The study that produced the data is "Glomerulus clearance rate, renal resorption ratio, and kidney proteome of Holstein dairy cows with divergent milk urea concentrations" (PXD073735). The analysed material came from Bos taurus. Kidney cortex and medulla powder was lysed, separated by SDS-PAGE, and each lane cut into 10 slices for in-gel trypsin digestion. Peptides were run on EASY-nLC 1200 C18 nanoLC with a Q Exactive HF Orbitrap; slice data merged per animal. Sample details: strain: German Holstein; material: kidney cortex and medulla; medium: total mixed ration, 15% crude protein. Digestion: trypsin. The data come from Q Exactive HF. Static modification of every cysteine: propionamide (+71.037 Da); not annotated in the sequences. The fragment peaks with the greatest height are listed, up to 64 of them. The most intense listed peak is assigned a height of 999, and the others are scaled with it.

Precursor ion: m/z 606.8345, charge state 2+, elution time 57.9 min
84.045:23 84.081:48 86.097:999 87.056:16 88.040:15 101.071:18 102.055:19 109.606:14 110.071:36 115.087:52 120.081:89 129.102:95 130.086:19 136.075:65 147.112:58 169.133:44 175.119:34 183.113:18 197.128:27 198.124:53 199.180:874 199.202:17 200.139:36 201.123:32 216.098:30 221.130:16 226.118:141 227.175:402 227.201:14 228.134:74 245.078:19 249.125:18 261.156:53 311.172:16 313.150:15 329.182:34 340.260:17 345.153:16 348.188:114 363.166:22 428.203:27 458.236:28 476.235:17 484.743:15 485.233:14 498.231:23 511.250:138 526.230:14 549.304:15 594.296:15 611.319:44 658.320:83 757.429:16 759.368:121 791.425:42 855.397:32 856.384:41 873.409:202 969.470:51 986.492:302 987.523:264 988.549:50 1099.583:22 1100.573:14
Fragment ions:
mz,ion
147.112,y(1)+
759.368,y(6)+
873.409,y(7)+
986.492,y(8)+
1099.583,y(9)+
227.175,b(2)+
340.260,b(3)+
129.102,y(1)-H2O+
130.086,y(1)-NH3+
855.397,y(7)-H2O+
856.384,y(7)-NH3+
428.203,y(7)-H2O++
969.470,y(8)-NH3+
484.743,y(8)-H2O++
199.180,a(2)+
200.139,int. LN-CO
228.134,int. LN
84.045,E-H2O immonium
84.081,K-NH3 immonium
86.097,L/I immonium
87.056,N immonium
102.055,E immonium
Interpretation: LILNWAEPEK (prob. 99%)
Modifications: none
Chemical formula: C57H89N13O16
Monoisotopic mass: 1211.6550 Da
Precursor mass error: -0.5 ppm
Share of listed intensity explained: 66%
Bond coverage: 5 of 9
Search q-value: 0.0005
Protein match: Immunoglobulin domain-containing protein (A0AAA9RXL8)
Residues: 93-102
Precursor neutral mass: 1211.654 Da
Order taken from the database: W5-E9